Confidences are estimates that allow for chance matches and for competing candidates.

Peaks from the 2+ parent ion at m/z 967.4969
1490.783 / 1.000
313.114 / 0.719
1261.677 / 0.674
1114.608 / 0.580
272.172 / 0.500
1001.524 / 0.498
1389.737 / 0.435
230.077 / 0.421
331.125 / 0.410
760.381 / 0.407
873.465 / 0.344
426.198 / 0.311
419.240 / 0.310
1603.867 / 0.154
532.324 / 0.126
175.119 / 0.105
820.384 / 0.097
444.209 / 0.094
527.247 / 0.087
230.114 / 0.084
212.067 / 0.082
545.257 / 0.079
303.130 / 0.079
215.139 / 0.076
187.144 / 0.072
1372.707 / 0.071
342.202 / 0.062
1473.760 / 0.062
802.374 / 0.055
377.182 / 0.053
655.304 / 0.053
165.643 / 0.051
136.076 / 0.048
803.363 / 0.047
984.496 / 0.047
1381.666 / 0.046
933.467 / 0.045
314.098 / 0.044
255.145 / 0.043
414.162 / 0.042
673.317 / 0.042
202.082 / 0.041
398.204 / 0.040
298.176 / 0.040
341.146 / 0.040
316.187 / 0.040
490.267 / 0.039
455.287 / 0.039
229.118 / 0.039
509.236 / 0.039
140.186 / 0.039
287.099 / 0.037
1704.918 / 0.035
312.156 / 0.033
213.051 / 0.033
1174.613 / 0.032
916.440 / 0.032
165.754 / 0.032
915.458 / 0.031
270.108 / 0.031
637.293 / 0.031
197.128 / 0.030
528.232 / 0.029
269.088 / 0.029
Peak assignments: 1490.783 y11+, 313.114 b3-H2O+, 1261.677 y9+, 1114.608 y8+, 272.172 y2+, 1001.524 y7+, 1389.737 y10+, 230.077 b2+, 331.125 b3+, 760.381 y5+, 873.465 y6+, 426.198 b4-H2O+, 419.240 y3+, 1603.867 y12+, 532.324 y4+, 175.119 y1+, 820.384 b7+, 444.209 b4+, 527.247 b5-H2O+, 230.114 int TQ, 212.067 b2-H2O+, 545.257 b5+, 303.130 a3+, 215.139 int TI, 187.144 int TI-CO, 1372.707 y10-NH3+, 1473.760 y11-NH3+, 802.374 b7-H2O+, 377.182 int TQF, 655.304 b6-H2O+, 803.363 b7-NH3+, 984.496 y7-NH3+, 933.467 b8+, 314.098 b3-NH3+, 255.145 y2-NH3+, 673.317 b6+, 202.082 a2+, 298.176 int TIT-H2O, 316.187 int TIT, 490.267 int ITQF, 1704.918 y13+, 213.051 b2-NH3+, 1174.613 b10+, 916.440 b8-NH3+, 915.458 b8-H2O+, 197.128 int TI-H2O, 528.232 b5-NH3+
Best candidate: NDTITQFLQLC[+125.0477]LFPR, secure, 99%
Calculated monoisotopic mass: 1932.9768 Da
Mass error: +1.3 ppm
Cleavages seen: 13 of 14
Species: Drosophila melanogaster
Observed mass: 1932.979 Da

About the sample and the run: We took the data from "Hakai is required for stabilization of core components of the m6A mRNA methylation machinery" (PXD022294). Organism of origin: Drosophila melanogaster. Conditions of this sample: strain: S2R+; material: cells; genotype: control knockdown (lacZ dsRNA). Protease: trypsin. Which instrument and fragmentation? Q Exactive Plus and HCD.